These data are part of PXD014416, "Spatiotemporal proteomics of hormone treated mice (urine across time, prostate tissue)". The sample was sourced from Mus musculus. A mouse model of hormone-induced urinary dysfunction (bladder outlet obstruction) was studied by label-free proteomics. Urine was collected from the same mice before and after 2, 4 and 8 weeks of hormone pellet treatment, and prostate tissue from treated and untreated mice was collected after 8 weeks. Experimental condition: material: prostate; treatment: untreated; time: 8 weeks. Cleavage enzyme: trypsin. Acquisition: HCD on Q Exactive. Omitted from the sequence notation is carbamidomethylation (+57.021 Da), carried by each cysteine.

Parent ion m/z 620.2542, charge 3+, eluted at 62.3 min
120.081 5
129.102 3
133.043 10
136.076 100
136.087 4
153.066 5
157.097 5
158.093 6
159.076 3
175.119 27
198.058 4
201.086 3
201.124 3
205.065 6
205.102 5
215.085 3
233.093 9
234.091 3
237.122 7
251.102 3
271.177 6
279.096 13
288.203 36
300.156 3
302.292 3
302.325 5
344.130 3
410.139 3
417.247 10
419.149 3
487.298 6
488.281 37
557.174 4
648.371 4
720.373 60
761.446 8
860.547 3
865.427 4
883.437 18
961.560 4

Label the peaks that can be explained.
175.12  y1 +R
288.20  y2 +L
417.25  y3 +E
488.28  y4 +A
720.37  y6 +TM
883.44  y7 +Y
279.10  b2 +YD
410.14  b3 +M
557.17  b4 +M(ox)
158.09  y1-NH3
271.18  y2-NH3
865.43  y7-H2O
251.10  a2
159.08  int(GT)
201.09  int(AE)
205.07  int(M(ox)G)
205.10  int(TM-CO)
215.09  int(TM-H2O)
233.09  int(TM)
133.04  C(cam) immonium
136.08  Y immonium

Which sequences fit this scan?
1. YDMM(ox)GTCTYTMAELR	good

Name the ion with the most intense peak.
The annotation at m/z 136.076 is Y immonium, which stands for the immonium ion of tyrosine.

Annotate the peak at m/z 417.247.
m/z 417.247 is assigned as y3, that is, the last 3 residues (ELR), charge 1+.

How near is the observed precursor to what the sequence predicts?
The m/z calculates to 620.2541, so the error is +0.1 ppm.